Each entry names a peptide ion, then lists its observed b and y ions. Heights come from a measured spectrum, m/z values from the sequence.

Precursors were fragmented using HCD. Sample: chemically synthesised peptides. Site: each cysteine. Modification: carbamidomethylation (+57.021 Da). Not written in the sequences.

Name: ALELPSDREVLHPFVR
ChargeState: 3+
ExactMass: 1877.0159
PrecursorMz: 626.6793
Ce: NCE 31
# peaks
175.119;0.08 [y1]
185.128;0.31 [b2]
259.658;0.02 [y4^2+]
314.171;0.24 [b3]
328.187;0.01 [y5^2+]
427.255;0.01 [b4]
518.309;0.22 [y4]
576.835;0.09 [y9^2+]
634.349;0.01 [y10^2+]
655.367;0.03 [y5]
677.865;0.04 [y11^2+]
726.391;1.00 [y12^2+]
768.452;0.02 [y6]
782.933;0.32 [y13^2+]
847.455;0.56 [y14^2+]
903.997;0.02 [y15^2+]
996.562;0.01 [y8]
1110.579;0.01 [b10]
1223.663;0.04 [b11]

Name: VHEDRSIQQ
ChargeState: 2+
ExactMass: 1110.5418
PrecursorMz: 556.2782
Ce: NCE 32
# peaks
147.076;0.13 [y1]
237.135;0.50 [b2]
275.135;0.04 [y2]
362.672;0.02 [b6^2+]
366.177;0.06 [b3]
419.214;0.04 [b7^2+]
481.204;0.01 [b4]
483.244;0.24 [b8^2+]
506.744;0.91 [y8^2+]
631.352;0.06 [y5]
637.305;0.01 [b5]
724.337;0.04 [b6]
746.379;0.21 [y6]
837.421;0.14 [b7]
875.422;1.00 [y7]
965.480;0.17 [b8]
1012.481;0.06 [y8]

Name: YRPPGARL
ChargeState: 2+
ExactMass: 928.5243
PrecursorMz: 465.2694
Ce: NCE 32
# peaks
132.102;0.06 [y1]
288.203;0.02 [y2]
305.687;0.22 [y6^2+]
320.172;0.37 [b2]
383.738;0.04 [y7^2+]
399.722;0.10 [b7^2+]
513.314;0.12 [y5]
571.299;0.04 [b5]
610.367;1.00 [y6]
642.336;0.07 [b6]

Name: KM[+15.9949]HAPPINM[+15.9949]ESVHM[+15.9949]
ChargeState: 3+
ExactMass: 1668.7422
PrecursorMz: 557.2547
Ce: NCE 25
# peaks
166.053;0.96 [y1]
291.147;0.26 [b5^2+]
303.112;0.15 [y2]
339.673;0.52 [b6^2+]
383.149;0.07 [y6^2+]
396.215;0.89 [b7^2+]
413.197;0.11 [b3]
440.170;0.48 [y7^2+]
453.237;0.37 [b8^2+]
484.234;0.56 [b4]
489.213;0.19 [y4]
526.754;0.26 [b9^2+]
545.239;0.19 [y9^2+]
581.286;0.11 [b5]
591.276;0.15 [b10^2+]
593.765;1.00 [y10^2+]
618.255;0.22 [y5]
629.284;0.11 [y11^2+]
752.855;0.44 [b13^2+]
765.291;0.22 [y6]
791.423;0.22 [b7]
879.333;0.56 [y7]
992.418;0.07 [y8]
1089.470;0.07 [y9]

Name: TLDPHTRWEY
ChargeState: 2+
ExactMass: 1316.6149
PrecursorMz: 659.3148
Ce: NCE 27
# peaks
182.081;0.06 [y1]
215.139;0.13 [b2]
330.166;0.15 [b3]
446.209;0.19 [y6^2+]
494.735;1.00 [y7^2+]
552.249;0.22 [y8^2+]
564.278;0.03 [b5]
568.778;0.24 [b9^2+]
608.791;0.03 [y9^2+]
653.304;0.04 [y4]
754.352;0.14 [y5]
821.426;0.03 [b7]
891.411;0.08 [y6]
988.464;0.44 [y7]
1007.506;0.03 [b8]
1103.490;0.18 [y8]
1136.548;0.03 [b9]

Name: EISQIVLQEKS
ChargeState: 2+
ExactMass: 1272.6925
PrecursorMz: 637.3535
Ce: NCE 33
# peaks
106.050;0.03 [y1]
234.145;0.66 [y2]
243.134;0.76 [b2]
330.166;0.09 [b3]
352.203;0.01 [y6^2+]
363.187;0.53 [y3]
458.225;0.29 [b4]
472.774;0.01 [y8^2+]
491.246;0.57 [y4]
516.290;0.01 [y9^2+]
571.309;0.15 [b5]
604.330;1.00 [y5]
670.377;0.07 [b6]
703.398;0.99 [y6]
783.461;0.01 [b7]
816.483;0.64 [y7]
944.541;0.12 [y8]
1031.573;0.77 [y9]
1144.657;0.01 [y10]

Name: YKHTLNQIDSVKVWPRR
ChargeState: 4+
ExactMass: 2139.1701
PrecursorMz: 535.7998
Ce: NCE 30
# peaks
175.119;0.05 [y1]
292.166;0.07 [b2]
322.182;0.03 [b5^2+]
379.203;0.04 [b6^2+]
381.552;0.06 [y9^3+]
419.247;0.04 [y10^3+]
421.261;0.04 [y6^2+]
429.224;0.03 [b3]
443.233;0.13 [b7^2+]
470.796;0.03 [y7^2+]
499.775;0.08 [b8^2+]
499.948;0.03 [y12^3+]
514.312;0.27 [y8^2+]
530.272;0.05 [b4]
557.288;0.03 [b9^2+]
571.825;1.00 [y9^2+]
617.011;0.28 [y15^3+]
628.367;0.37 [y10^2+]
643.356;0.04 [b5]
659.710;0.03 [y16^3+]
692.396;0.09 [y11^2+]
749.418;0.08 [y12^2+]
805.960;0.03 [y13^2+]
856.484;0.03 [y14^2+]
856.960;0.03 [b14^2+]
885.458;0.05 [b7]

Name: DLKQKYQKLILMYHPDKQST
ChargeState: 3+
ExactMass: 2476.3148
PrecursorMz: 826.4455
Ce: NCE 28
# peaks
207.098;0.27 [y2]
335.156;0.09 [y3]
357.213;0.09 [b3]
406.698;0.18 [y7^2+]
463.251;0.18 [y4]
485.272;0.27 [b4]
516.795;0.18 [b8^2+]
573.338;0.55 [b9^2+]
610.292;0.09 [y10^2+]
613.367;0.09 [b5]
629.880;0.91 [b10^2+]
675.331;1.00 [y6]
686.422;0.64 [b11^2+]
751.942;0.55 [b12^2+]
776.430;0.18 [b6]
787.424;0.45 [y13^2+]
812.390;0.36 [y7]
833.473;0.36 [b13^2+]
902.003;0.82 [b14^2+]
932.985;0.36 [y15^2+]
975.453;0.27 [y8]
997.032;0.27 [y16^2+]
1008.043;0.09 [b16^2+]
1061.062;0.27 [y17^2+]
1072.090;0.45 [b17^2+]
1106.494;0.27 [y9]
1136.120;0.18 [b18^2+]
1219.578;0.27 [y10]
1332.662;0.09 [y11]

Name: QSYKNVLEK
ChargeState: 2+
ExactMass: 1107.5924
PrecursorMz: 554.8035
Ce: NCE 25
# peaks
147.113;1.00 [y1]
276.155;0.67 [y2]
490.774;0.67 [y8^2+]
602.351;0.67 [y5]
893.509;0.67 [y7]

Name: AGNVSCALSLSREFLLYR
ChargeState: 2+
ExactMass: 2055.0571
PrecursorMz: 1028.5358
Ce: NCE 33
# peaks
175.119;1.00 [y1]
243.109;0.38 [b3]
338.182;0.15 [y2]
342.177;0.13 [b4]
429.209;0.11 [b5]
451.266;0.10 [y3]
564.350;0.05 [y4]
589.240;0.04 [b6]
660.277;0.14 [b7]
673.330;0.07 [b13^2+]
711.419;0.29 [y5]
734.420;0.05 [y12^2+]
746.864;0.05 [b14^2+]
773.361;0.14 [b8]
803.406;0.04 [b15^2+]
840.461;0.07 [y6]
857.951;0.07 [y14^2+]
907.485;0.04 [y15^2+]
964.507;0.11 [y16^2+]
1216.610;0.04 [b12]
1345.653;0.15 [b13]

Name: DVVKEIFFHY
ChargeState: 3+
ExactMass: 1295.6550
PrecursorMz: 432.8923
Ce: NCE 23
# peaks
182.081;0.02 [y1]
215.103;0.15 [b2]
307.142;0.07 [y4^2+]
314.171;0.01 [b3]
319.140;0.06 [y2]
466.208;0.16 [y3]
492.253;0.14 [y7^2+]
541.787;1.00 [y8^2+]
571.309;0.12 [b5]
591.321;0.02 [y9^2+]
613.277;0.23 [y4]
684.393;0.09 [b6]
726.361;0.05 [y5]
855.404;0.16 [y6]

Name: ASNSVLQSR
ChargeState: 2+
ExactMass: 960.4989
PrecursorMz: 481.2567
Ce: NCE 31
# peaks
159.076;0.20 [b2]
175.119;0.10 [y1]
252.150;0.01 [y4^2+]
262.151;0.13 [y2]
273.119;0.03 [b3]
360.151;0.04 [b4]
390.210;0.27 [y3]
503.294;1.00 [y4]
602.362;0.46 [y5]
689.394;0.54 [y6]
803.437;0.36 [y7]
890.469;0.07 [y8]

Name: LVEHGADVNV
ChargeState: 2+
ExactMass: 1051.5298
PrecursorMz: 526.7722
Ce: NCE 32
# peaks
118.086;0.16 [y1]
213.160;0.05 [b2]
232.129;0.17 [y2]
361.677;0.11 [b7^2+]
468.233;0.01 [b9^2+]
479.261;0.11 [b4]
536.283;0.08 [b5]
607.320;0.14 [b6]
711.342;0.01 [y7]
722.347;1.00 [b7]
821.415;0.41 [b8]
840.385;0.01 [y8]
935.458;0.26 [b9]

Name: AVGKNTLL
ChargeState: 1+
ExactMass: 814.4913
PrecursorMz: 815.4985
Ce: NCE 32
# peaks
171.113;0.22 [b2]
356.229;0.30 [b4]
470.272;0.95 [b5]
571.320;0.68 [b6]
645.393;0.42 [y6]
684.404;1.00 [b7]